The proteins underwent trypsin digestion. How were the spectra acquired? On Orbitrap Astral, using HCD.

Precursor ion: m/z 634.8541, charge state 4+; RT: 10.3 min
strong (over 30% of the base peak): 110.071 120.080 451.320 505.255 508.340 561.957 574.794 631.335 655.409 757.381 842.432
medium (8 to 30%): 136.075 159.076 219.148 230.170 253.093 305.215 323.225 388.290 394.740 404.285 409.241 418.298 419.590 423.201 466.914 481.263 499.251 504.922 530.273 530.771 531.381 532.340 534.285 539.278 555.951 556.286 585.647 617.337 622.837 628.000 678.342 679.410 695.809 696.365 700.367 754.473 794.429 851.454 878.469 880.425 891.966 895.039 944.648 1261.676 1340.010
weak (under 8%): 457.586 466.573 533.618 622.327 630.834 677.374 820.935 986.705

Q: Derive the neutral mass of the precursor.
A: The neutral mass is 2535.387 Da, from (m/z − 1.00728) × 4.

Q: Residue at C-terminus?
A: Lysine, i.e. K.

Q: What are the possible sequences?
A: [TMTpro]-VQFHTC[Carbamidomethyl]AIHDLGVVFGK[TMTpro] (high)

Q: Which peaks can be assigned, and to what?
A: immonium H 110.07, immonium F 120.08, internal HD 253.09, whole tag 305.22, b1 404.29, internal HDLG 423.20, y1 451.32, b9^3+ 466.91, b10^3+ 505.26, y2 508.34, b6-H2O^2+ 530.27, b6-H2O^2+ isotope 530.77, b2 532.34, b6^2+ 539.28, b12^3+ 561.96, b7^2+ 574.79, b8-H2O^2+ 622.33, b14^3+ 628.00, b8^2+ 631.34, y3 655.41, b3 679.41, y4 754.47, b10^2+ 757.38, b12^2+ 842.43, b13^2+ 891.97, b8 1261.68

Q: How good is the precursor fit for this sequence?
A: The computed m/z is 634.8552; the error is therefore -1.7 ppm.